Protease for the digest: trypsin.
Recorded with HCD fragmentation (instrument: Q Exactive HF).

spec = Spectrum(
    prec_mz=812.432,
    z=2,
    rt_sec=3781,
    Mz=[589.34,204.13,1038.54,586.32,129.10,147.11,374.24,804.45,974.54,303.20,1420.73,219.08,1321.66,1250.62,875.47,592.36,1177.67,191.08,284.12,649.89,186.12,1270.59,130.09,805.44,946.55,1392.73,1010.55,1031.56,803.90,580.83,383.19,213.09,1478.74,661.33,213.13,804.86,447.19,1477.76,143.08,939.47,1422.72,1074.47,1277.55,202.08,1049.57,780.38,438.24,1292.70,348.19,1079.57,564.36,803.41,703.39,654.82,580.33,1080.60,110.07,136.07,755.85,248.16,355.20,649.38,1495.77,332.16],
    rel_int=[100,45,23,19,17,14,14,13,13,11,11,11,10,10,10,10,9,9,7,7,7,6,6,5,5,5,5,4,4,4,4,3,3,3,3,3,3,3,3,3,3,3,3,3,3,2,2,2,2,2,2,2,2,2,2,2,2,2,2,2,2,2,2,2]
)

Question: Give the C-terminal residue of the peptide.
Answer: Lysine, symbol K.

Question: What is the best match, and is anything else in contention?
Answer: SMIDPPRAAVPDAVGK
Reliability: 0.99

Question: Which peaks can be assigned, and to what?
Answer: y1-H2O = 129.10 | y1-NH3 = 130.09 | internal AA = 143.08 | y1 = 147.11 | y2-H2O = 186.12 | a2 = 191.08 | y2 = 204.13 | internal DP = 213.09 | b2 = 219.08 | internal PDA = 284.12 | y3 = 303.20 | b3 = 332.16 | y4 = 374.24 | internal AVPD = 383.19 | b4 = 447.19 | y12-H2O++ = 580.33 | y12-NH3++ = 580.83 | y6 = 586.32 | y12++ = 589.34 | internal PPRAAV = 592.36 | b13++ = 661.33 | y14++ = 703.39 | b7-NH3 = 780.38 | b9 = 939.47 | a10 = 1010.55 | b10 = 1038.54 | y12 = 1177.67 | b12 = 1250.62 | y13 = 1292.70 | b13 = 1321.66 | a14 = 1392.73 | b14 = 1420.73 | b15 = 1477.76

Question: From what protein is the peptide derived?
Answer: Sodium/potassium-transporting ATPase subunit alpha-1 (Atp1a1, Q8VDN2), residues 590 to 605 (other genes whose proteins hold it: 2).